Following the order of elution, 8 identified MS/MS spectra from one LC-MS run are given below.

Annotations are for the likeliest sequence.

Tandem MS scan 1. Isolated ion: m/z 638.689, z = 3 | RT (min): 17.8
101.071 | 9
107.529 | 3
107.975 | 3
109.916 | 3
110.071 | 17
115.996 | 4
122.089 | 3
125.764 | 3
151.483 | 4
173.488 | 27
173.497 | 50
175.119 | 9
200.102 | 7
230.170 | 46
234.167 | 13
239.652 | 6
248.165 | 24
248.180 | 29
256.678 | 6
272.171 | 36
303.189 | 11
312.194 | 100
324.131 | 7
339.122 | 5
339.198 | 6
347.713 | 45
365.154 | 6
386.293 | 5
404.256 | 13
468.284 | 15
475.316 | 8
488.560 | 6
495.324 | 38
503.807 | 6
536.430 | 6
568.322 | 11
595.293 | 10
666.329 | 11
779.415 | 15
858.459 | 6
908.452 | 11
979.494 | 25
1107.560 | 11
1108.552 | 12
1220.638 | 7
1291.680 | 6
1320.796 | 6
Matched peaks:
- 175.119: y1 +R
- 272.171: y2 +P
- 595.293: y5 +GHE
- 666.329: y6 +A
- 779.415: y7 +I
- 908.452: y8 +E
- 979.494: y9 +A
- 1107.560: y10 +Q
- 1220.638: y11 +L
- 1291.680: y12 +A
- 495.324: b2 +[TMT6plex]-KH
- 248.165: b2 2+
- 312.194: b3 2+ +Q
- 347.713: b4 2+ +A
- 404.256: b5 2+ +L
- 468.284: b6 2+ +Q
- 503.807: b7 2+ +A
- 568.322: b8 2+ +E
- 239.652: b2-NH3 2+
- 303.189: b3-H2O 2+
- 339.198: b4-NH3 2+
- 200.102: internal QA
- 324.131: internal GHE
- 101.071: Imm-Q
- 110.071: Imm-H
- 230.170: cleaved tag
Suggested sequence: [TMT6plex]-KHQALQAEIAGHEPR
Confidence: 85%
Other candidates: K[TMT6plex]HQALQAEIAGHEPR, 15%
Too few site-determining ions to place the modification firmly.
Modifications: a TMT 6/10/11-plex tag on the N-terminus
Calculated monoisotopic mass: 1913.0434 Da
Intensity explained: 71%

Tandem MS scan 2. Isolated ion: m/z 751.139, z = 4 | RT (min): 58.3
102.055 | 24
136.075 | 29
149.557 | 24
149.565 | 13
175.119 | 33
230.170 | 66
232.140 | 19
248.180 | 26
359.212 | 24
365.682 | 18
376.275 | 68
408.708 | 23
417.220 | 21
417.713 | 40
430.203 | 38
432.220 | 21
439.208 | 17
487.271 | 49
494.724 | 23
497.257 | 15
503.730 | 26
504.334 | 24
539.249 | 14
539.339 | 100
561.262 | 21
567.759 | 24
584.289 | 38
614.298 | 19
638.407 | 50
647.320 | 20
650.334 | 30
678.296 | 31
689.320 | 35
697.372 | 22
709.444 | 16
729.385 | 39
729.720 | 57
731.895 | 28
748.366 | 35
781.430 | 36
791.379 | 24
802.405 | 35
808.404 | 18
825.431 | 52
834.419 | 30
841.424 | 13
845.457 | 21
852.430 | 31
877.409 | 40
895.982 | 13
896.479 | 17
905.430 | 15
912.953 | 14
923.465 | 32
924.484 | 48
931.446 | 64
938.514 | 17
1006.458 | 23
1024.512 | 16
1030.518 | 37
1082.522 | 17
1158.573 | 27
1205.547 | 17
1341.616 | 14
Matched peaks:
- 376.275: y1 +K[TMT6plex]
- 539.339: y2 +Y
- 638.407: y3 +V
- 709.444: y4 +A
- 731.895: y10 2+
- 781.430: y11 2+ +V
- 845.457: y12 2+ +Q
- 895.982: y13 2+ +T
- 359.212: b1 +[TMT6plex]-E
- 487.271: b2 +Q
- 650.334: b3 +Y
- 852.430: b5 +TT
- 923.465: b6 +A
- 1024.512: b7 +T
- 1082.522: b17 2+
- 834.419: b5-H2O
- 102.055: Imm-E
- 136.075: Imm-Y
- 230.170: cleaved tag
- 896.479: y13 2+ isotope
Suggested sequence: [TMT6plex]-EQYTTATEGTQVERPENQAVYK[TMT6plex] as its M+1 isotope
Confidence: 99%
Modifications: a TMT 6/10/11-plex tag on the N-terminus and a TMT 6/10/11-plex tag on K22
Calculated monoisotopic mass: 2999.5242 Da
Intensity explained: 37%

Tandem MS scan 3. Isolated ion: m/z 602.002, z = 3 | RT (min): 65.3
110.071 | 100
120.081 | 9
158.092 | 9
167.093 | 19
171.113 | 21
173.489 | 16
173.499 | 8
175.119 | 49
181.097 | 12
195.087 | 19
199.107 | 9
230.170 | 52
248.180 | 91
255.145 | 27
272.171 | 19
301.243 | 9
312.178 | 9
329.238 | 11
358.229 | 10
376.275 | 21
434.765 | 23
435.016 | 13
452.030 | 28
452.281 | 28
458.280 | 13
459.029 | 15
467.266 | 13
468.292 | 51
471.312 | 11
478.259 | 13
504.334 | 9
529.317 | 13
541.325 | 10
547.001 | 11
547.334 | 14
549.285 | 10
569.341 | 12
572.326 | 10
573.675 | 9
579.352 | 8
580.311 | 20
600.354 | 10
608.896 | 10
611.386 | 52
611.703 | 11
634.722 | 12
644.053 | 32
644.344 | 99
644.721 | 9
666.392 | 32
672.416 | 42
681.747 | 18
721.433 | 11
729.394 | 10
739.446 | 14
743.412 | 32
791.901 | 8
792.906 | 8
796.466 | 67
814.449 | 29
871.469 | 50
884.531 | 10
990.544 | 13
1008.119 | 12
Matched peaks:
- 175.119: y1 +R
- 611.386: y5
- 739.446: y6 +Q
- 796.466: y7 +G
- 467.266: y8 2+ +H
- 990.544: y9 +G
- 329.238: b1 +[TMT6plex]-V
- 458.280: b2 +E
- 529.317: b3 +A
- 644.344: b4 +D
- 743.412: b5 +V
- 814.449: b6 +A
- 871.469: b7 +G
- 158.092: y1-NH3
- 721.433: y6-H2O
- 301.243: a1
- 167.093: internal GH-CO
- 171.113: internal VA
- 195.087: internal GH
- 110.071: Imm-H
- 230.170: cleaved tag
Suggested sequence: [TMT6plex]-VEADVAGHGQE[Dehydrated]VLIR
Confidence: 85%
Other candidates: anything else, 15%
Modifications: a TMT 6/10/11-plex tag on the N-terminus and dehydration on E11
Calculated monoisotopic mass: 1802.9842 Da
Intensity explained: 48%

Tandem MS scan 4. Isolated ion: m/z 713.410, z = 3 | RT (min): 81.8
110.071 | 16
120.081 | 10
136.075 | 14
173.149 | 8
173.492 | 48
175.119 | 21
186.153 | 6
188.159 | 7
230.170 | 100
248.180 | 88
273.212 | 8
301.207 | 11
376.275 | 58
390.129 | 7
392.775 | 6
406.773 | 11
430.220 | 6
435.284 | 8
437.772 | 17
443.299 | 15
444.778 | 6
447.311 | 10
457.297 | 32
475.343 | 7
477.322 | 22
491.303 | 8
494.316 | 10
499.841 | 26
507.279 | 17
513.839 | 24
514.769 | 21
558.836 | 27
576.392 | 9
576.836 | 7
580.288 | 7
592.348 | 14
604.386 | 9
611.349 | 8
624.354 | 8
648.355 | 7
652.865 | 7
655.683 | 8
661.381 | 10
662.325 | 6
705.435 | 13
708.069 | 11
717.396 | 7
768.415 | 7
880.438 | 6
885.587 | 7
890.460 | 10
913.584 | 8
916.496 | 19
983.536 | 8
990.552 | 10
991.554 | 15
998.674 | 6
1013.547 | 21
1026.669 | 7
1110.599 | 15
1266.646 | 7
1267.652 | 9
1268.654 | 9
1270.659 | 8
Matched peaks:
- 376.275: y1 +K[TMT6plex]
- 477.322: y2 +T
- 592.348: y3 +D
- 705.435: y4 +L
- 437.772: b4 2+
- 494.316: b5 2+ +L
- 558.836: b6 2+ +E
- 624.354: b7 2+ +M
- 652.865: b8 2+ +G
- 230.170: cleaved tag
Suggested sequence: [TMT6plex]-SK[TMT6plex]AELEMGQLDTK[TMT6plex] as its M+1 isotope
Confidence: 99%
Modifications: a TMT 6/10/11-plex tag on the N-terminus, a TMT 6/10/11-plex tag on K2 and a TMT 6/10/11-plex tag on K13
Calculated monoisotopic mass: 2136.2069 Da
Intensity explained: 28%

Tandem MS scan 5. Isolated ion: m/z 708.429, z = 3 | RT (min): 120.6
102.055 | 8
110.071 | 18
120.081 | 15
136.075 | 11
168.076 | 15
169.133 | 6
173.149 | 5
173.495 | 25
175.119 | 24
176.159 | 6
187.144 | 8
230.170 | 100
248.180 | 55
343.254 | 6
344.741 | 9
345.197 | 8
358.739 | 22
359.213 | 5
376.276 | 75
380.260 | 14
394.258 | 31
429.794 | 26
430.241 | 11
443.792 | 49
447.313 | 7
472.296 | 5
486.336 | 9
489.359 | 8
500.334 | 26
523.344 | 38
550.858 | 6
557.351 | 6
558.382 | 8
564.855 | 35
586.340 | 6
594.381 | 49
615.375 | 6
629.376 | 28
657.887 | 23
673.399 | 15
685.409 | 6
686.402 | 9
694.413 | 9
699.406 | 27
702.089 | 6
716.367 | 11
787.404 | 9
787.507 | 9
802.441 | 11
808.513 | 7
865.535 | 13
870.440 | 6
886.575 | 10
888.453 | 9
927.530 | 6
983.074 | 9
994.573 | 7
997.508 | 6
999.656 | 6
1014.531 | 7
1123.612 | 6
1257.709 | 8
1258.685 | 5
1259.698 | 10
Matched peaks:
- 376.276: y1 +K[TMT6plex]
- 523.344: y2 +F
- 594.381: y3 +A
- 808.513: y5 +TI
- 865.535: y6 +G
- 994.573: y7 +E
- 1123.612: y8 +E
- 358.739: b2 2+ +[TMT6plex]-K[TMT6plex]E
- 787.507: b3 +A
- 394.258: b3 2+
- 886.575: b4 +V
- 443.792: b4 2+
- 999.656: b5 +L
- 500.334: b5 2+
- 564.855: b6 2+ +E
- 629.376: b7 2+ +E
- 657.887: b8 2+ +G
- 699.406: b9-H2O 2+
- 702.089: p-H2O 3+
- 102.055: Imm-E
- 120.081: Imm-F
- 230.170: cleaved tag
Suggested sequence: [TMT6plex]-K[TMT6plex]EAVLEEGTIAFK[TMT6plex] as its M+1 isotope
Confidence: 99%
Modifications: a TMT 6/10/11-plex tag on the N-terminus, a TMT 6/10/11-plex tag on K1 and a TMT 6/10/11-plex tag on K13
Calculated monoisotopic mass: 2121.2654 Da
Intensity explained: 57%

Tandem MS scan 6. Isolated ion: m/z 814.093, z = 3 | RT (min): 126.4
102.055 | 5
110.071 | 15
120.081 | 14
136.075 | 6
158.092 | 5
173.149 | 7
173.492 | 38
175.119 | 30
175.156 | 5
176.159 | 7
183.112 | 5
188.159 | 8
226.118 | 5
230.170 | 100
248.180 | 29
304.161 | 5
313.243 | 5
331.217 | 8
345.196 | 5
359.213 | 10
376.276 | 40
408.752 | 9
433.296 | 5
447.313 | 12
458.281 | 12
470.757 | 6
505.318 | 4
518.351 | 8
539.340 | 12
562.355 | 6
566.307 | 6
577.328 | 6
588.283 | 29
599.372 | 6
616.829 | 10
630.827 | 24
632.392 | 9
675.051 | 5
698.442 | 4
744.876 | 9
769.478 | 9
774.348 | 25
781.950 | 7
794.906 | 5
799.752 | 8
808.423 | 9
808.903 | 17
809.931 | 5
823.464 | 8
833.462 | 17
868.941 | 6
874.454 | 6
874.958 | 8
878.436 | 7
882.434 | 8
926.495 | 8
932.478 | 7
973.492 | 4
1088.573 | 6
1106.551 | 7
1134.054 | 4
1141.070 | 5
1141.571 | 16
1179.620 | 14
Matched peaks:
- 175.119: y1 +R
- 577.328: y5
- 823.464: y7 +FV
- 1179.620: y10 +PMQ
- 833.462: y12 2+ +K[TMT6plex]E
- 926.495: y14 2+ +AD
- 359.213: b1 +[TMT6plex]-E
- 588.283: b3 +ND
- 774.348: b5 +AD
- 566.307: b6 2+ +K[TMT6plex]
- 630.827: b7 2+ +E
- 744.876: b9 2+ +PM
- 808.903: b10 2+ +Q
- 882.434: b11 2+ +F
- 158.092: y1-NH3
- 973.492: b13-H2O 2+
- 331.217: a1
- 102.055: Imm-E
- 120.081: Imm-F
- 230.170: cleaved tag
Suggested sequence: [TMT6plex]-ENDADK[TMT6plex]EPMQFVTSTLR as its M+1 isotope
Confidence: 99%
Modifications: a TMT 6/10/11-plex tag on the N-terminus and a TMT 6/10/11-plex tag on K6
Calculated monoisotopic mass: 2438.2517 Da
Intensity explained: 47%

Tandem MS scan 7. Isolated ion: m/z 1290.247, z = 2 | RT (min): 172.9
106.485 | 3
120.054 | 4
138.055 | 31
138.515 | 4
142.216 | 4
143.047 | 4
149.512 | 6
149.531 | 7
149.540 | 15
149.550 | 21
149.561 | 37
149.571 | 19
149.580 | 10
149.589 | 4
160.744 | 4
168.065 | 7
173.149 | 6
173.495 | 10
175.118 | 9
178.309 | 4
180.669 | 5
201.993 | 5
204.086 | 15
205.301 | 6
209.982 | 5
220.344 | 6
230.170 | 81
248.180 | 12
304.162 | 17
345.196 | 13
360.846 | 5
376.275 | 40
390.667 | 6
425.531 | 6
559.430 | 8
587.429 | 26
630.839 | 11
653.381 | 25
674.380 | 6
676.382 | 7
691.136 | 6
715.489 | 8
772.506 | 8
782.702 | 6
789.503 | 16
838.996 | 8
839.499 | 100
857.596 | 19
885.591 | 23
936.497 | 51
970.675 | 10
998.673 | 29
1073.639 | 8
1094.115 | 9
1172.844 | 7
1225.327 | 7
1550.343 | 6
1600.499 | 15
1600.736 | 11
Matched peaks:
- 376.275: y1 +K[TMT6plex]
- 653.381: y3 +YN
- 936.497: y6 +PAD
- 587.429: b1 +[TMT6plex]-K[TMT6plex]
- 715.489: b2 +Q
- 772.506: b3 +G
- 885.591: b4 +L
- 998.673: b5 +L
- 559.430: a1
- 857.596: a4
- 970.675: a5
- 230.170: cleaved tag
Suggested sequence: [TMT6plex]-K[TMT6plex]QGLLPLTFADPADYNK[TMT6plex] as its M+1 isotope
Confidence: 99%
Modifications: a TMT 6/10/11-plex tag on the N-terminus, a TMT 6/10/11-plex tag on K1 and a TMT 6/10/11-plex tag on K17
Calculated monoisotopic mass: 2577.4775 Da
Intensity explained: 38%

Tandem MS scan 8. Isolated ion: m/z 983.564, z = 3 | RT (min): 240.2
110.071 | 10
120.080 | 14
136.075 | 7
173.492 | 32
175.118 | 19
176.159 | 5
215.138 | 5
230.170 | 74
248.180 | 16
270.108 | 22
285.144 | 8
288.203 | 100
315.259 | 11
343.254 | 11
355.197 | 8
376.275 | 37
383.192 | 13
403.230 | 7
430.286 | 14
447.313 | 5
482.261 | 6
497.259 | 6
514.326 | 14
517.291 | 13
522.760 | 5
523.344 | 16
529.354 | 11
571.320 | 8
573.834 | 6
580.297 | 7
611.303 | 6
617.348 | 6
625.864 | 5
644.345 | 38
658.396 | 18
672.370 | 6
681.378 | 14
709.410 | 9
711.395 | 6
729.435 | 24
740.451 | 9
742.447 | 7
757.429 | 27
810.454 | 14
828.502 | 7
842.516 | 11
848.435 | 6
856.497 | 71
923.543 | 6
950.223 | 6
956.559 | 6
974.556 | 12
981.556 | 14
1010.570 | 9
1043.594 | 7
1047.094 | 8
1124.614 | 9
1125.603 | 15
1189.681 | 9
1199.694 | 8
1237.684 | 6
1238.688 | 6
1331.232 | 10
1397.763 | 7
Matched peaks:
- 175.118: y1 +R
- 288.203: y2 +I
- 403.230: y3 +D
- 571.320: y5 +PA
- 514.326: y7 2+ +K[TMT6plex]V
- 1199.694: y9 +GD
- 1047.094: y18 2+
- 644.345: b3 +[TMT6plex]-AK[Succinyl]D
- 757.429: b4 +I
- 856.497: b5 +V
- 1010.570: b7 +PG
- 1125.603: b8 +D
- 1238.688: b9 +I
- 1189.681: b18 2+
- 1331.232: b21 2+ +PAD
- 729.435: a4
- 828.502: a5
- 270.108: internal PGD
- 383.192: internal PGDI
- 482.261: internal PGDIV
- 611.303: internal PGDIVE
- 230.170: cleaved tag
Suggested sequence: [TMT6plex]-AK[Succinyl]DIVPGDIVEIAVGDK[TMT6plex]VPADIR
Confidence: 90%
Modifications: a TMT 6/10/11-plex tag on the N-terminus, succinylation on K2 and a TMT 6/10/11-plex tag on K17
Calculated monoisotopic mass: 2947.6636 Da
Intensity explained: 54%

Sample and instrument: The sample under study is from Sus scrofa domesticus. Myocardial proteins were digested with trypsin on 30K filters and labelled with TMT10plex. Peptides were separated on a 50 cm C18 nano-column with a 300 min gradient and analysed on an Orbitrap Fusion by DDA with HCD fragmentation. Conditions of this sample: strain: Large White; material: myocardial tissue. The sample was digested using trypsin. Run on Orbitrap Fusion, fragmented with HCD.